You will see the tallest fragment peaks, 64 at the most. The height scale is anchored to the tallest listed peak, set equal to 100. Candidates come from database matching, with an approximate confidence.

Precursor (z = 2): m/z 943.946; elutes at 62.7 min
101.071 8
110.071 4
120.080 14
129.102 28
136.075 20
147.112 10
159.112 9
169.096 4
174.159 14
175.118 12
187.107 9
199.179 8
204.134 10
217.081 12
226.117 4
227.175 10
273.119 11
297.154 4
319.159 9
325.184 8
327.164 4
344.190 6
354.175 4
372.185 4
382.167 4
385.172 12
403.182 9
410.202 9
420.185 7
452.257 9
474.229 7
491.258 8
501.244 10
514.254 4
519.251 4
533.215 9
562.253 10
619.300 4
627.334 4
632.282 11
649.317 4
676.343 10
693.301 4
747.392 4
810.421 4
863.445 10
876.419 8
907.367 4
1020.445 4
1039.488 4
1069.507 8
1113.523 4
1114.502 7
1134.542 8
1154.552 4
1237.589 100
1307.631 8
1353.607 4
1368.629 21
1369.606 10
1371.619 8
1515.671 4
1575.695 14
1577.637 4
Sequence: VGSGAFMPTYEASEELAK (0.90)
Modified residues: none
Formula: C83H127N19O29S
Calculated mass: 1885.8768 Da
Bond coverage: 8 of 17
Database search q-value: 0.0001
Protein match: Thymidine phosphorylase (deoA, Q9KPL8)
Position in protein: 211-228
Measured neutral mass: 1885.877 Da
Annotation:
y1 147.112
y6 676.343
y7 747.392
y8 876.419
y9 1039.488
y11 1237.589
y11++ 619.300
y12 1368.629
y13 1515.671
b5 372.185
b6 519.251
y10-NH3++ 562.253
b3-H2O 226.117
b5-H2O 354.175
b6-H2O 501.244
b7-H2O 632.282
a2 129.102
a5 344.190
a6 491.258
internal SE 217.081
internal GSGA 273.119
immonium F 120.080
immonium Y 136.075

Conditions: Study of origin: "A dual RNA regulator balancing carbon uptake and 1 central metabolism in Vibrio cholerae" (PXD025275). Source species: Vibrio cholerae O1 biovar El Tor str. N16961. Conditions of this sample: material: cell lysate immunoprecipitate; genotype: wild type with SPA-tagged vcdP over-expression plasmid; treatment: anti-FLAG pull-down; medium: LB; time: mid-log phase. The peptides result from digestion with trypsin. Instrument: Q Exactive Plus; fragmentation: HCD.